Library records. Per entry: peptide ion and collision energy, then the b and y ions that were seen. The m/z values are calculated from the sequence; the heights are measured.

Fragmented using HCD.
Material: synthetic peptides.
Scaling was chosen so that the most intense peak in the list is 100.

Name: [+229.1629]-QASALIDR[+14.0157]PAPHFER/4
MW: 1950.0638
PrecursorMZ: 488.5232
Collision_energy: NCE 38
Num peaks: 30
120.081 16 imm(F)
175.119 53 y1
294.648 10 y4²⁺
304.162 21 y2
341.854 8 y8³⁺
343.174 22 y5²⁺
358.229 67 b1
427.219 9 y7²⁺
429.266 55 b2
451.230 86 y3
455.586 7 y11³⁺
512.278 46 y8²⁺
516.298 74 b3
549.827 12 b8²⁺
569.791 36 y9²⁺
587.335 100 b4
588.289 34 y4
598.353 6 b9²⁺
626.333 78 y10²⁺
633.872 89 b10²⁺
682.398 6 b11²⁺
682.875 43 y11²⁺
685.342 24 y5
700.419 22 b5
718.394 24 y12²⁺
756.379 10 y6
761.910 14 y13²⁺
797.428 17 y14²⁺
853.432 38 y7
928.530 8 b7

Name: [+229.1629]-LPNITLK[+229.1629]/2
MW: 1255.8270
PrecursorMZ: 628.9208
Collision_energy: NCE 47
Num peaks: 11
343.254 100 b1
376.276 78 y1
440.307 5 b2
489.360 45 y2
554.350 22 b3
590.407 53 y3
667.434 8 b4
703.492 13 y4
768.482 5 b5
817.534 10 y5
914.587 28 y6

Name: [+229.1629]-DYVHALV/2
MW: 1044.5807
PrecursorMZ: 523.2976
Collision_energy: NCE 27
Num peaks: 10
231.170 4 y2
302.207 1 y3
372.698 71 b4²⁺
408.216 100 b5²⁺
439.266 2 y4
464.758 33 b6²⁺
508.260 2 b2
607.329 13 b3
744.388 4 b4
815.425 2 b5

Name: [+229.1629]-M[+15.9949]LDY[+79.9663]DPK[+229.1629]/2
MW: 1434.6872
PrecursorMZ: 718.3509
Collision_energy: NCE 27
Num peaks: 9
376.276 1 y1
377.206 4 b1
473.328 100 y2
490.290 2 b2
605.317 7 b3
831.385 6 y4
946.412 2 y5
963.373 55 b5
1059.496 3 y6

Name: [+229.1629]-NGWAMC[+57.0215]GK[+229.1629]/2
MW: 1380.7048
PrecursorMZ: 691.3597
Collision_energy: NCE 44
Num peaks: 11
344.213 84 b1
376.276 85 y1
401.235 100 b2
433.297 60 y2
587.314 89 b3
593.328 70 y3
658.351 78 b4
724.368 37 y4
789.392 29 b5
795.405 42 y5
1038.506 12 y7

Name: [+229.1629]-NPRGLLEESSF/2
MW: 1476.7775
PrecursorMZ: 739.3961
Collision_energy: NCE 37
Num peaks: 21
166.086 52 y1
253.118 39 y2
340.150 5 y3
344.213 53 b1
384.240 9 b5²⁺
440.782 14 b6²⁺
505.303 78 b7²⁺
569.825 100 b8²⁺
597.367 10 b3
598.235 2 y5
613.341 58 b9²⁺
654.388 4 b4
656.857 40 b10²⁺
767.473 8 b5
880.557 9 b6
1009.599 24 b7
1037.526 3 y9
1134.579 49 y10
1138.642 23 b8
1225.674 8 b9
1312.706 4 b10

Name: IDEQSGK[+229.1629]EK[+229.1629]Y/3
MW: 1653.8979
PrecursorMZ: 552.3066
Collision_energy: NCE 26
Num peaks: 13
182.081 4 y1
229.118 18 b2
358.161 7 b3
486.219 3 b4
513.323 7 y4²⁺
539.339 9 y2
541.834 55 y5²⁺
585.350 93 y6²⁺
649.379 46 y7²⁺
668.382 14 y3
713.901 59 y8²⁺
737.419 3 b9²⁺
771.414 100 y9²⁺

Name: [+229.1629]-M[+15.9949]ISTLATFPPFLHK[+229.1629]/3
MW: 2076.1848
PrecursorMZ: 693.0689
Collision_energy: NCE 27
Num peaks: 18
257.171 4 y2²⁺
313.713 1 y3²⁺
376.276 5 y1
435.774 4 y5²⁺
484.300 100 y6²⁺
513.335 10 y2
557.834 6 y7²⁺
608.358 1 y8²⁺
626.419 4 y3
678.369 2 b4
773.487 2 y4
791.453 4 b5
851.465 1 b13²⁺
862.491 5 b6
870.540 15 y5
963.538 8 b7
967.593 20 y6
1110.607 10 b8

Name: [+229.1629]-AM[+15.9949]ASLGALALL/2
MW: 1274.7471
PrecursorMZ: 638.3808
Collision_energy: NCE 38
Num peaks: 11
132.102 3 y1
245.186 15 y2
301.207 1 b1
448.243 2 b2
519.280 4 b3
606.312 11 b4
719.396 7 b5
776.417 42 b6
847.455 100 b7
960.539 16 b8
1031.576 14 b9